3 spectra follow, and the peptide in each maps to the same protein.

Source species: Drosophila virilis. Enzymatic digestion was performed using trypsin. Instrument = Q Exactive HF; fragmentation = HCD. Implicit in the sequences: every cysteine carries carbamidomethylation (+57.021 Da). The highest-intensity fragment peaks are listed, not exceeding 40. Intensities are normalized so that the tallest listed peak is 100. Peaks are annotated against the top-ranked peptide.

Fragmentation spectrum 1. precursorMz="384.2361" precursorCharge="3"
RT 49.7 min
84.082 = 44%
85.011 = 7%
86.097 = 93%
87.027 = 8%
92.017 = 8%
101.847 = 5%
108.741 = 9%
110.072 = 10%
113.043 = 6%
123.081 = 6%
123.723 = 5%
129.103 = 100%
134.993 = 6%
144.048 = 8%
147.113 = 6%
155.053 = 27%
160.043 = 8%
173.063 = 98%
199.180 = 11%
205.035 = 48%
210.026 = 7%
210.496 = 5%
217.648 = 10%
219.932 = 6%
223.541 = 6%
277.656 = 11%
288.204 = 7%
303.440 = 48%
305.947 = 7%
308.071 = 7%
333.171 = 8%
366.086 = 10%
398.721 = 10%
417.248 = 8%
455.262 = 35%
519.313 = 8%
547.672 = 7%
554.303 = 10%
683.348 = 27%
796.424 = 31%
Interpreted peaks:
y2 288.204
y3 417.248
y4 554.303
y4++ 277.656
y5 683.348
y6 796.424
y6++ 398.721
y7++ 455.262
y8++ 519.313
y5-H2O++ 333.171
imm(K-NH3) 84.082
imm(L/I) 86.097
imm(H) 110.072
Possible identities:
#1 LKLLEHELR (99%)

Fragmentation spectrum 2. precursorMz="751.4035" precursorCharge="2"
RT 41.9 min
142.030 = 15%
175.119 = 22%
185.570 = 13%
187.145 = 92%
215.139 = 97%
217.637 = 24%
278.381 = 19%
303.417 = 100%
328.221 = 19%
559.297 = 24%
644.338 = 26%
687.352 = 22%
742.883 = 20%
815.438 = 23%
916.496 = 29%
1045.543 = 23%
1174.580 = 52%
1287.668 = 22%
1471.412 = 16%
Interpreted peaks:
y1 175.119
y4 559.297
y7 916.496
y8 1045.543
y9 1174.580
y10 1287.668
y10++ 644.338
b2 215.139
b3 328.221
b6 687.352
b7 815.438
a2 187.145
p-NH3++ 742.883
Possible identities:
#1 TLIEETKQQQQR (99%)

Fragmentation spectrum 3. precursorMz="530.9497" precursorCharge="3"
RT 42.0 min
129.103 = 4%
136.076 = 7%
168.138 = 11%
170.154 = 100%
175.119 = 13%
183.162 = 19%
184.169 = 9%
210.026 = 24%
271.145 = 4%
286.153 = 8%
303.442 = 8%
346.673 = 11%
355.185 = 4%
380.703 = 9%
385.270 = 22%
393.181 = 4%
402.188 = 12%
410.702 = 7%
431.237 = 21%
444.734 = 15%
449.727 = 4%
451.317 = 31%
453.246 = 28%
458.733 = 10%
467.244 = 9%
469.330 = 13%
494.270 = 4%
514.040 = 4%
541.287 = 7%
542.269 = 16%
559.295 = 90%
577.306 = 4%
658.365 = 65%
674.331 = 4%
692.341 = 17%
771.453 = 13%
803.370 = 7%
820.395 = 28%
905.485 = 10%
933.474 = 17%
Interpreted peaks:
y1 175.119
y3 431.237
y4 559.295
y5 658.365
y6 771.453
b4 577.306
b5 692.341
b5++ 346.673
b6 820.395
b6++ 410.702
b7 933.474
b7++ 467.244
y2-NH3 286.153
y4-H2O 541.287
y4-NH3 542.269
b5-H2O 674.331
b6-NH3 803.370
b6-NH3++ 402.188
b7-NH3++ 458.733
a7 905.485
imm(Y) 136.076
Possible identities:
#1 KRYEDQLVQQQR (99%)

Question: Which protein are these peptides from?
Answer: AAA+ ATPase domain-containing protein (Dvir\GJ23507, B4LWT4).

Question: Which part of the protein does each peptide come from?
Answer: TLIEETKQQQQR (120-131), KRYEDQLVQQQR (141-152), LKLLEHELR (188-196).

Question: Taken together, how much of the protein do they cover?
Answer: 33 of 603 residues, which is 5%.